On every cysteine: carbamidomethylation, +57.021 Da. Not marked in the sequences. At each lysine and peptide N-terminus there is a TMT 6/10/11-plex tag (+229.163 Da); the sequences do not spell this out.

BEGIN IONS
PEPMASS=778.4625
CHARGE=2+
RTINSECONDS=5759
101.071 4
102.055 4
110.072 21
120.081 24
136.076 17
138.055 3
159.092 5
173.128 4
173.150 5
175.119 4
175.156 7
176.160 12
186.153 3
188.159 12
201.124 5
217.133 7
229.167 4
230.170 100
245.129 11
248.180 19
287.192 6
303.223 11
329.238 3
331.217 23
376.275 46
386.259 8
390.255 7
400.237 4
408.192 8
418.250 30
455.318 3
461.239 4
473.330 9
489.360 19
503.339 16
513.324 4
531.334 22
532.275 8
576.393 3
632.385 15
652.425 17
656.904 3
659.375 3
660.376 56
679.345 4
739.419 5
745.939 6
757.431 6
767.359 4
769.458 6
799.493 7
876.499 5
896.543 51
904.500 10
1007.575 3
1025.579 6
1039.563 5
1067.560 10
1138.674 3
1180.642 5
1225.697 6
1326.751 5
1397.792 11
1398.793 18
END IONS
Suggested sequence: TSLEPFYLK
Assignment confidence: 99%
Formula: C69[13C]8H120N12[15N]2O19; Precursor error: +2.6 ppm; Explained intensity: 75%; Backbone bonds with an ion: 8 of 8; Species: Canis lupus; Neutral mass: 1554.910 Da; Stretches of unproven order: none
Fragment ions:
imm E 102.055
imm F 120.081
imm Y 136.076
SL-CO internal 173.128
SL internal 201.124
PF-CO internal 217.133
intact tag 230.170
PF internal 245.129
a1 303.223
b1 331.217
y1 376.275
a2 390.255
b2-H2O 400.237
PFY internal 408.192
b2 418.250
y2 489.360
a3 503.339
b3-H2O 513.324
b3 531.334
a4 632.385
y3 652.425
b4 660.376
b5-H2O 739.419
b5 757.431
parent-H2O++ 769.458
y4 799.493
a6 876.499
y5 896.543
b6 904.500
y6-H2O 1007.575
y6 1025.579
a7 1039.563
b7 1067.560
y7 1138.674
b8 1180.642
y8 1225.697

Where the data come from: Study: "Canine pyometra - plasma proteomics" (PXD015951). Source species: Canis lupus familiaris. Proteins were subjected to digestion with trypsin. Recorded on Q Exactive Plus.